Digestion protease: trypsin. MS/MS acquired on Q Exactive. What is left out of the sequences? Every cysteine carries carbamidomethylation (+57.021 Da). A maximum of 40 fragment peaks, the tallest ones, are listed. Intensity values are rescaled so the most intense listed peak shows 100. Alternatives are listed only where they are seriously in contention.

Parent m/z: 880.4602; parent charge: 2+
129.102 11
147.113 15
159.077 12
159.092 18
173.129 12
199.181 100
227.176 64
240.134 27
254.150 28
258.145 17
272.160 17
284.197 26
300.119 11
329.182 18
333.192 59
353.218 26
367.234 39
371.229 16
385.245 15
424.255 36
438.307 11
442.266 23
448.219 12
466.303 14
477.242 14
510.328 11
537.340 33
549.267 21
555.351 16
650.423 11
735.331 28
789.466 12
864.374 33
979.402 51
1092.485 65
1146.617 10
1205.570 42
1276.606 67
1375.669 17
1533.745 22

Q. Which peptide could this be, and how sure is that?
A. ILGTVALIDEGETDWK (prob. 0.99)

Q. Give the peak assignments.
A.
129.102  y1-H2O
147.113  y1
159.077  internal GT
159.092  imm. W
199.181  a2
227.176  b2
240.134  internal GTV-H2O
254.150  internal LGT-H2O
258.145  internal GTV
272.160  internal LGT
284.197  b3
329.182  internal GTVA
333.192  y2
367.234  b4-H2O
371.229  internal LGTV
385.245  b4
448.219  y3
466.303  b5-H2O
537.340  b6-H2O
549.267  y4
555.351  b6
650.423  b7-H2O
735.331  y6
864.374  y7
979.402  y8
1092.485  y9
1205.570  y10
1276.606  y11
1375.669  y12
1533.745  y14

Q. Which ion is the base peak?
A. The ion observed at m/z 199.181 is a2. It represents the first 2 residues (IL), charge 1+, minus CO.

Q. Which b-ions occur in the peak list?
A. b2, b3, b4 and b6.

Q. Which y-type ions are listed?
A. y1, y2, y3, y4, y6, y7, y8, y9, y10, y11, y12 and y14.